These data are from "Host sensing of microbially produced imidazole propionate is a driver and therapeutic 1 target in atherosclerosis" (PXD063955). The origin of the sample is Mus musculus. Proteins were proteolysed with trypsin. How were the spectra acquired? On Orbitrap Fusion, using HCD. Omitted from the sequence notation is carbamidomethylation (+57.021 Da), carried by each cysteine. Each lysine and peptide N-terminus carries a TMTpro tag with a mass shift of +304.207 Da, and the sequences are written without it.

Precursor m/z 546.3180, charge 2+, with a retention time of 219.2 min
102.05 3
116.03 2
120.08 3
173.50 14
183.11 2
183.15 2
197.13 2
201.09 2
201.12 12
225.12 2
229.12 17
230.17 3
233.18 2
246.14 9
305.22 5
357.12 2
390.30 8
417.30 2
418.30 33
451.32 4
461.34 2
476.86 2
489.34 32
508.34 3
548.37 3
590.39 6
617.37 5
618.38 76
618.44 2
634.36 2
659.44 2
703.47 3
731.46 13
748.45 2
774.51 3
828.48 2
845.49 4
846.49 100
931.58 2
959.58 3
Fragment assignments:
* 246.14 = y2
* 418.30 = b1
* 489.34 = b2
* 618.38 = b3
* 731.46 = b4
* 846.49 = b5
* 959.58 = b6
* 116.03 = y1-NH3
* 229.12 = y2-NH3
* 828.48 = b5-H2O
* 390.30 = a1
* 461.34 = a2
* 590.39 = a3
* 703.47 = a4
* 931.58 = a6
* 201.09 = int. AE
* 102.05 = imm. E
* 305.22 = cleaved tag
Interpretation: LAELDLN
How sure: confident, 99%
Mods: only the fixed ones; Formula: C42[13C]7H83N9[15N]2O16; Calculated mass: 1090.6195 Da; Matched intensity: 80%; Taxon: Mus musculus